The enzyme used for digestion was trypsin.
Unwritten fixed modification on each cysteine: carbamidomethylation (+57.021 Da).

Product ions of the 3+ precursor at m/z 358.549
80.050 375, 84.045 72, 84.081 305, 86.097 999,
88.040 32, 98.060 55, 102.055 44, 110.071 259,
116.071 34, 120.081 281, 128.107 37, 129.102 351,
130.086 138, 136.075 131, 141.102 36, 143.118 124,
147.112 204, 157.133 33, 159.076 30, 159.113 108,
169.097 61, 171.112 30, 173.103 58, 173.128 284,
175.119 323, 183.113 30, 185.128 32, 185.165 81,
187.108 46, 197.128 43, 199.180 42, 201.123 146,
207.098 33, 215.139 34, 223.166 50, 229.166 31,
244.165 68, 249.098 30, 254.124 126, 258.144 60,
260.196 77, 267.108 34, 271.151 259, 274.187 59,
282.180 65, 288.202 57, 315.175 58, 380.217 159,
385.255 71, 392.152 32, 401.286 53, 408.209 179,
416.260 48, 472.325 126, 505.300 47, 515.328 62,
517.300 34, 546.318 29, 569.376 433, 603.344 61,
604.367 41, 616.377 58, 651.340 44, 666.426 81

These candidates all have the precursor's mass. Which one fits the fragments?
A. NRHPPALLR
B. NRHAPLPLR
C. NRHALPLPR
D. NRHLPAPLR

A, i.e. NRHPPALLR. b and y ions matched to peaks: 8 for A, 6 for B, 5 for C and 6 for D.

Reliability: confident, 99%
Annotation:
imm(L/I) 86.097
imm(H) 110.071
int. PA-CO 141.102
int. AL-CO 157.133
int. PA 169.097
y1 175.119
int. AL 185.128
b2-NH3 254.124
b2 271.151
int. PAL 282.180
y2 288.202
a3 380.217
y3 401.286
b3 408.209
y4 472.325
y5 569.376
y6 666.426